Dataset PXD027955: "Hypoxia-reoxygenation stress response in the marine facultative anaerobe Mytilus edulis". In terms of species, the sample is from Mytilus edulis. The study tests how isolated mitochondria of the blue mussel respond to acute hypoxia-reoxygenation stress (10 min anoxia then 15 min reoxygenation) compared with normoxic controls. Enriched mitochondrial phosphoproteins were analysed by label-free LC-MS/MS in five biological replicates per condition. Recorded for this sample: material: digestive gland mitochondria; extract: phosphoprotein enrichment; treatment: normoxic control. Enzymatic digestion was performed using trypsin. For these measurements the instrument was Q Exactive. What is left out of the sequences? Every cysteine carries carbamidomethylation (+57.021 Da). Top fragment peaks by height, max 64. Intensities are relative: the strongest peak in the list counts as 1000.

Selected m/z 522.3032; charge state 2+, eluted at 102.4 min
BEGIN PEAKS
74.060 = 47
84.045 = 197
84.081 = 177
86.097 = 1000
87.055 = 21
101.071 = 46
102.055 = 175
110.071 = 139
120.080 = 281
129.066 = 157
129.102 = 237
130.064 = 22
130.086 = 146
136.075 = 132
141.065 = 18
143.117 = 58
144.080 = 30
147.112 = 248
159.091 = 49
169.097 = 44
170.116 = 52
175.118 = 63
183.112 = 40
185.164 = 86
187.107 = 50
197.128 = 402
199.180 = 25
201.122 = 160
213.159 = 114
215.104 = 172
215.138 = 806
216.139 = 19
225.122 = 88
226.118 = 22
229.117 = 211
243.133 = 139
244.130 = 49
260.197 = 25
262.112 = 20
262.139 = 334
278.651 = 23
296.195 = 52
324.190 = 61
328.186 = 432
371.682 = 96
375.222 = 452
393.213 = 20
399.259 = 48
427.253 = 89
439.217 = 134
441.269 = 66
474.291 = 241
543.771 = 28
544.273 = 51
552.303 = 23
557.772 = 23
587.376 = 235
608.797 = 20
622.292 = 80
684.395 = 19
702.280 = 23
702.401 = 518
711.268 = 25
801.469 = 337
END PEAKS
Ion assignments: 147.112: y1, 262.139: y2, 375.222: y3, 474.291: y4, 587.376: y5, 702.401: y6, 801.469: y7, 243.133: b2, 129.102: y1-H2O, 130.086: y1-NH3, 244.130: y2-H2O, 684.395: y6-H2O, 225.122: b2-H2O, 324.190: b3-H2O, 439.217: b4-H2O, 552.303: b5-H2O, 102.055: a1, 215.138: a2, 185.164: internal IV-CO, 187.107: internal VD-CO, 201.122: internal DL-CO, 213.159: internal IV, 215.104: internal VD, 229.117: internal DL, 328.186: internal IVD, 427.253: internal VDLV, 441.269: internal IVDL, 84.045: immonium E-H2O, 84.081: immonium K-NH3, 86.097: immonium L/I, 216.139: a2 isotope
Peptide call: EIVDLVLDK, 99%
PTMs: none
Chemical formula: C47H82N10O16
Theoretical neutral mass: 1042.5910 Da
Explained intensity: 76%
Backbone bonds with an ion: 7 of 8
Protein: TUBA (MEDL_33613, A0A8S3SH29)
Taxon: Mytilus edulis